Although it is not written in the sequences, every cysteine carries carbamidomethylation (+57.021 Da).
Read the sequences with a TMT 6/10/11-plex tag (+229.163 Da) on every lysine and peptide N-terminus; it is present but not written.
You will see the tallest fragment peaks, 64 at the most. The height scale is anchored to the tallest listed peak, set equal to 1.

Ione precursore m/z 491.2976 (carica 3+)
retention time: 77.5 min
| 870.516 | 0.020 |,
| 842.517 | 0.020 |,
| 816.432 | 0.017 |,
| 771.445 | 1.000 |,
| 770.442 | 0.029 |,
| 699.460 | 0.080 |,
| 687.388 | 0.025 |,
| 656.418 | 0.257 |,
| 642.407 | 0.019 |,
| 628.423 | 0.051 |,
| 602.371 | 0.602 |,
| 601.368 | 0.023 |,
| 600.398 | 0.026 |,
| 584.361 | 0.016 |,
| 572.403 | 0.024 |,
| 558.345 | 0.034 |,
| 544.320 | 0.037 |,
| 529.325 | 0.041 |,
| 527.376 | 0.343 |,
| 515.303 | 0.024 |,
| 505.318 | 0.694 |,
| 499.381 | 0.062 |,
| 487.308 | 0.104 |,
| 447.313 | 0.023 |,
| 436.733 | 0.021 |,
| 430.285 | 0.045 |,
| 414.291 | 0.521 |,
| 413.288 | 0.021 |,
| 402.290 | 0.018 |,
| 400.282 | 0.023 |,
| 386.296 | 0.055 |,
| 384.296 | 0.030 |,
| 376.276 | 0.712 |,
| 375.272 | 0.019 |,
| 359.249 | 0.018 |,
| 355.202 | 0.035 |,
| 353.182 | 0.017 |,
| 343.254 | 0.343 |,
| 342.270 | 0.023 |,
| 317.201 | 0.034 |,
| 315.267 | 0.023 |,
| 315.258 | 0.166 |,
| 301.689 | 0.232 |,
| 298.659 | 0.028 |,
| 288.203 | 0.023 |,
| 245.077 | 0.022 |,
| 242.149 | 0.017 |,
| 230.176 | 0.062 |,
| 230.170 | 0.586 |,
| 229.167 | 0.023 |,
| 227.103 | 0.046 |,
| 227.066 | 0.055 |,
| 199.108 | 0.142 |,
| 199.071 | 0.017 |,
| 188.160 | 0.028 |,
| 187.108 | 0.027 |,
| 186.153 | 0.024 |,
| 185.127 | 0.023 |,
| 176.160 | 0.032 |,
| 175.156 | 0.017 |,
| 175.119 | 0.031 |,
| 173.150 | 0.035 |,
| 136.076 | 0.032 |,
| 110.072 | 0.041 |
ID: IALEDVPEK (prob. 0.99)
PTMs: only the fixed ones | Mass error: +0.7 ppm | Bonds covered: 8 of 8 | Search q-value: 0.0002 | From protein: mRNA cap guanine-N(7) methyltransferase (RNMT, O43148) | Organism: Homo sapiens | Observed mass: 1470.871 Da
Matched peaks: 185.127 int. AL, 199.108 int. PE-CO, 227.066 int. ED-H2O, 227.103 int. PE, 230.170 whole tag, 245.077 int. ED, 301.689 y3^2, 315.258 a1, 343.254 b1, 359.249 y1-NH3, 376.276 y1, 386.296 a2, 414.291 b2, 487.308 y2-H2O, 499.381 a3, 505.318 y2, 527.376 b3, 584.361 y3-H2O, 602.371 y3, 628.423 a4, 656.418 b4, 771.445 b5, 842.517 a6, 870.516 b6
Probably mixed in: SIQEELQQLR (3+, m/z 491.61): 175.119 y1, 288.203 y2, 430.285 b2, 544.320 y4, 558.345 b3, 687.388 b4, 816.432 b5

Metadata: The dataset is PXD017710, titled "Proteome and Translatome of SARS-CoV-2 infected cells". The sample comes from Homo sapiens. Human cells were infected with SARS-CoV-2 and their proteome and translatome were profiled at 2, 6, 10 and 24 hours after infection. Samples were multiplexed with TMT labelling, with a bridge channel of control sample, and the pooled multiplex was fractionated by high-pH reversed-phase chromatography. Recorded for this sample: run type: fraction series; material: cells; fraction: 3. Proteolysis was carried out with trypsin. The instrument in this experiment was Q Exactive HF; ions were fragmented by HCD.